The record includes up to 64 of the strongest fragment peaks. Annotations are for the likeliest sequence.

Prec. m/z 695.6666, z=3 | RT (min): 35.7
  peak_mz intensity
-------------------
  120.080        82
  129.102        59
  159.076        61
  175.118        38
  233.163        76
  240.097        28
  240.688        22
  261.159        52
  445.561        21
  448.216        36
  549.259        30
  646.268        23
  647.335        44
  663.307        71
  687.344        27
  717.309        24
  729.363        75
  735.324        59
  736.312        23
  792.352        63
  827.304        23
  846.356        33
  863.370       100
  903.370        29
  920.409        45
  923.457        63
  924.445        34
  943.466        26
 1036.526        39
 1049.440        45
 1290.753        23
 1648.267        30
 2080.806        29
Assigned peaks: 175.118 y1 +R; 448.216 y3 +E[+57.0215]S; 549.259 y4 +T; 663.307 y5 +N; 792.352 y6 +E; 920.409 y7 +Q; 1049.440 y8 +E; 261.159 b2 +IF; 647.335 b5 +EKE; 923.457 b7 +FE; 1036.526 b8 +L; 646.268 y5-NH3; 903.370 y7-NH3; 233.163 a2; 120.080 F immonium
Likeliest peptide: IFEKEFELEQENTE[+57.0215]SR (confidence 75%)
Observed mass: 2083.978 Da

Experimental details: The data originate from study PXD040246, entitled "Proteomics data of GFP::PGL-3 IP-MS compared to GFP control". Species of origin: Caenorhabditis elegans. Recorded for this sample: material: embryos; treatment: heat stress (26 °C); extract: GFP-Trap immunoprecipitation. The sample was digested using trypsin. Acquisition details: instrument Orbitrap Exploris 480, fragmentation HCD.